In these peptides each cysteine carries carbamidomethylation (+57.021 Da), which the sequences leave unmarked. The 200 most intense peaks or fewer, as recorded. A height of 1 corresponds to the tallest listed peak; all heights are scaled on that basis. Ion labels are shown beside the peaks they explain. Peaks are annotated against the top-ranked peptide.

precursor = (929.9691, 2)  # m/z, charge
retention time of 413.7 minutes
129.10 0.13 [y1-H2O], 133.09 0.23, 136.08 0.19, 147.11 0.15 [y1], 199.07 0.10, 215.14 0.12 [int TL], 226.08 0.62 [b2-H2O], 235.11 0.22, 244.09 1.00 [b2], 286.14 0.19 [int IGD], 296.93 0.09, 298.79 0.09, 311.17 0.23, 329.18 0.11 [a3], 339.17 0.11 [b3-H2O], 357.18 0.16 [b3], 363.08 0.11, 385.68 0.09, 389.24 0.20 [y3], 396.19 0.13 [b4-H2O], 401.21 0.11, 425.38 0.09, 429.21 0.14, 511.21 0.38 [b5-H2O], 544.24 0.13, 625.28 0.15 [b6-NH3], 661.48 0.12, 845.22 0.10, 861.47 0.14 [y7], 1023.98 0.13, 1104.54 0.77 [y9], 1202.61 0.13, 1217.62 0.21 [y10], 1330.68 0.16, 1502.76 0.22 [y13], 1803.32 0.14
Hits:
#1 ENIGDLINETLEELEK (confidence 0.90)
Modified residues: none
Molecular formula: C79H131N19O32
Calculated mass: 1857.9208 Da
Intensity explained: 65%

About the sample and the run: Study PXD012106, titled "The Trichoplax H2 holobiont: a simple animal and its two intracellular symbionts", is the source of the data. Material from Trichoplax sp. H2 was analysed. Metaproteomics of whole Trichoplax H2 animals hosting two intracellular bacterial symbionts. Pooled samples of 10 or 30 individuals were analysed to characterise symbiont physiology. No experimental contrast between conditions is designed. Experimental condition: material: whole animals. Digest: trypsin. Note that the data were acquired on Q Exactive with HCD fragmentation.